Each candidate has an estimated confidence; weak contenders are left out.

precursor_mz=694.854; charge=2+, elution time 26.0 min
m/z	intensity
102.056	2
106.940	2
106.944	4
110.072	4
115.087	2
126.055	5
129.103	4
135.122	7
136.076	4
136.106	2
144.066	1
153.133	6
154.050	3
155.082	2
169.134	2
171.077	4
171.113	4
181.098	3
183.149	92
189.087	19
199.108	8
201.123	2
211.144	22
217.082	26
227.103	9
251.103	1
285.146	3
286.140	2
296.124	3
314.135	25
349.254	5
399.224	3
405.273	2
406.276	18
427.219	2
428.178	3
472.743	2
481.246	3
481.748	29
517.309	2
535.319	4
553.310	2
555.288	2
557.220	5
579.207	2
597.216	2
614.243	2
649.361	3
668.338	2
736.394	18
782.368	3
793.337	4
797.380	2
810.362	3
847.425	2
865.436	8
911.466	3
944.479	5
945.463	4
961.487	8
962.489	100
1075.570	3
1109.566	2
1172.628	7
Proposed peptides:
- SEPIPESNEGPVK[Label:13C(6)]	0.99
Formula: C53[13C]6H95N15O23
Calculated monoisotopic mass: 1387.6927 Da
Matched intensity: 84%
Protein match: Protein disulfide-isomerase A3 (Pdia3, P27773)
Residues the ladder does not order: S1-E2, P11-V12
Peak assignments: imm. E (102.056), y1-18 (135.122), y1-17 (136.106), y1 (153.133), GP internal (155.082), PI-28 internal (183.149), a2 (189.087), EP-28 internal (199.108), PI internal (211.144), b2 (217.082), EP internal (227.103), a3 (286.140), b3-18 (296.124), b3 (314.135), y3 (349.254), a4 (399.224), y4 (406.276), b4 (427.219), PESN internal (428.178), y9-18^2 (472.743), y9^2 (481.748), y5-18 (517.309), y5 (535.319), PESNE internal (557.220), PESNEG internal (614.243), y6 (649.361), y7 (736.394), y8-18 (847.425), y8 (865.436), y9-18 (944.479), y9-17 (945.463), y9 (962.489), y10 (1075.570), y11 (1172.628)

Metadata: Sample organism: Mus musculus. Sample details: treatment: germ-free. The sample was digested using trypsin. How were the ions fragmented? By HCD.